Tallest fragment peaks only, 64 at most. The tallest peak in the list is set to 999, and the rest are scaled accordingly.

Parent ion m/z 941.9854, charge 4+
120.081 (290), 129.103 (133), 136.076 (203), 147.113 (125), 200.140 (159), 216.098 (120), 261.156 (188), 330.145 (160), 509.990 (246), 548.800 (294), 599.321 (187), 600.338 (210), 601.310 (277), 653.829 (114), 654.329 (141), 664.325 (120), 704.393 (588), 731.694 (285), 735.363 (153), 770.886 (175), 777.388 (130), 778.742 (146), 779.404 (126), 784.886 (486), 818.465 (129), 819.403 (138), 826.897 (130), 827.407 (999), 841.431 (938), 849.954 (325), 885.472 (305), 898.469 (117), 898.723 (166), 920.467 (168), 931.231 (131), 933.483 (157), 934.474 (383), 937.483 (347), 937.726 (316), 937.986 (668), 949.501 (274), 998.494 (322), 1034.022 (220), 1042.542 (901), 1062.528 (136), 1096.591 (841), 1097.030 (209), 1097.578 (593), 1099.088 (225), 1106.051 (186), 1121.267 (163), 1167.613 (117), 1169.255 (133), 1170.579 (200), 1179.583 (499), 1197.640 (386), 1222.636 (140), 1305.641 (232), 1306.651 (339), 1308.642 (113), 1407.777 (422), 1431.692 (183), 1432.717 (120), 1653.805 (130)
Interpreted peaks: 147.113 [y1] | 261.156 [y3] | 601.310 [y6] | 1096.591 [y10] | 548.800 [y10^2] | 1197.640 [y11] | 599.321 [y11^2] | 1407.777 [y13] | 704.393 [y13^2] | 849.954 [y16^2] | 885.472 [y17^2] | 949.501 [y18^2] | 1042.542 [y19^2] | 1099.088 [y20^2] | 1167.613 [y21^2] | 778.742 [y21^3] | 898.469 [y33^4] | 784.886 [b15^2] | 841.431 [b16^2] | 934.474 [b17^2] | 998.494 [b18^2] | 1034.022 [b19^2] | 1062.528 [b20^2] | 1106.051 [b21^2] | 1179.583 [b22^2] | 129.103 [y1-18] | 1097.030 [b21-18^2] | 1170.579 [b22-18^2] | 937.483 [parent-18^4] | 937.726 [parent-17^4] | 216.098 [int(AGS)] | 120.081 [imm(F)] | 898.723 [y33^4 13C]
Interpretation: SSTEAEGSKERGLVHIWQAGSFPITPERLPGWGGK - 0.90
Calculated mass: 3763.9071 Da
Bond coverage: 15 of 34
Organism: Homo sapiens
Neutral mass: 3763.912 Da

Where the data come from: Sample: Homo sapiens. The proteins were cleaved with trypsin. The method of fragmentation was HCD.